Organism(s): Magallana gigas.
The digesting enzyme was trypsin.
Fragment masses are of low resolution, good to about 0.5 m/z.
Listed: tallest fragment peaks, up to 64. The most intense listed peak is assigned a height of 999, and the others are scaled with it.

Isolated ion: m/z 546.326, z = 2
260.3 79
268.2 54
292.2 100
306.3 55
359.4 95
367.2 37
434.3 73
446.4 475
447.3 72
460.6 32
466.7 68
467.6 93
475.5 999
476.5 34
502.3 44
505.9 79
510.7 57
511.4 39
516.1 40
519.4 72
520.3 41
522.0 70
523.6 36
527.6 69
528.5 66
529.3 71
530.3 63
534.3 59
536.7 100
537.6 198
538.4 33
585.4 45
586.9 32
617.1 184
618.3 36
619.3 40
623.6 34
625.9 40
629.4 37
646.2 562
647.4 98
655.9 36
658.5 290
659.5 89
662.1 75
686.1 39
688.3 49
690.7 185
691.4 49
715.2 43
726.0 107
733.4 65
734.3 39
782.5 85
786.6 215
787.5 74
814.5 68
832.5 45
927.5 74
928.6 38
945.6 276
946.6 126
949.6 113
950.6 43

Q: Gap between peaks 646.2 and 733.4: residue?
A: The two peaks differ by 87.2; this matches serine (S), residue mass 87.0.

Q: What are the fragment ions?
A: 260.3 -> y2+, 306.3 -> b3+, 359.4 -> y3+, 434.3 -> b4+, 446.4 -> y4+, 447.3 -> y4+ M+1, 475.5 -> y8++, 529.3 -> b5-H2O+, 537.6 -> p-H2O++, 629.4 -> b6-NH3+, 646.2 -> b6+, 658.5 -> y6+, 659.5 -> y6+ M+1, 733.4 -> b7+, 734.3 -> b7+ M+1, 786.6 -> y7+, 787.5 -> y7+ M+1, 814.5 -> b8-H2O+, 832.5 -> b8+, 927.5 -> b9-H2O+, 945.6 -> b9+, 946.6 -> b9+ M+1, 949.6 -> y8+, 950.6 -> y8+ M+1

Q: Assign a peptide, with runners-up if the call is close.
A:
1) AAYQLVSVIK (prob. 0.99)

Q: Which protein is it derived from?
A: Dolichyl-diphosphooligosaccharide--protein glycosyltransferase subunit 2 (CGI_10009177, K1QHM2), residues 277 to 286; it is shared, with other genes numbering 4.

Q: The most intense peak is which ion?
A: The signal at m/z 475.5 corresponds to y8++, namely the last 8 residues (YQLVSVIK), charge 2+.

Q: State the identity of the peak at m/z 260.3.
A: Ion y2+ is the peak at m/z 260.3: the last 2 residues (IK), charge 1+.